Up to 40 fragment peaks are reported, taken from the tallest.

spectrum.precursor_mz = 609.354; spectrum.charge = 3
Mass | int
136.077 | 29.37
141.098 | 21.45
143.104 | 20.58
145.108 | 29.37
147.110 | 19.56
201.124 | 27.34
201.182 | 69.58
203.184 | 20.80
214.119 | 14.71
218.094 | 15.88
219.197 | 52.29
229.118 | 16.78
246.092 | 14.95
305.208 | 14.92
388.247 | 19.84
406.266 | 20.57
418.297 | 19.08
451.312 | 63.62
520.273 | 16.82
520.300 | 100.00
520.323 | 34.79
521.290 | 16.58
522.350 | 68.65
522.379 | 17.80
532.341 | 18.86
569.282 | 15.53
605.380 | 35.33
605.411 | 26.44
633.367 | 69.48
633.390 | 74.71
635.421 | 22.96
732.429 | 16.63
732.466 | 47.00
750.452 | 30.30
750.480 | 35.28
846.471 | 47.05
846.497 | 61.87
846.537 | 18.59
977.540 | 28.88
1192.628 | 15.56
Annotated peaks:
y1 +K(itraq8) 451.312
y2 +A 522.350
y4 +DI 750.480
b1 +(itraq8)-T 406.266
b2 +N 520.300
b3 +I 633.390
b4 +V 732.466
b5 +N 846.497
b6 +M 977.540
Peptide matches:
- (itraq8)-TNIVNMVDIAK(itraq8) [high]
Molecular formula: C66[13C]14H140N20[15N]2O23S
Theoretical neutral mass: 1825.0593 Da
Backbone bonds with an ion: 9 of 10
Observed mass: 1825.040 Da
Stretches of unproven order: D8-I9

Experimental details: This one is from Arachis hypogaea. Sample details: run type: fraction series; material: shell; extract: high-pH reversed-phase peptide fraction; itraq channels: mixed treatment conditions. The enzyme used for digestion was trypsin. Instrument used: TripleTOF 5600.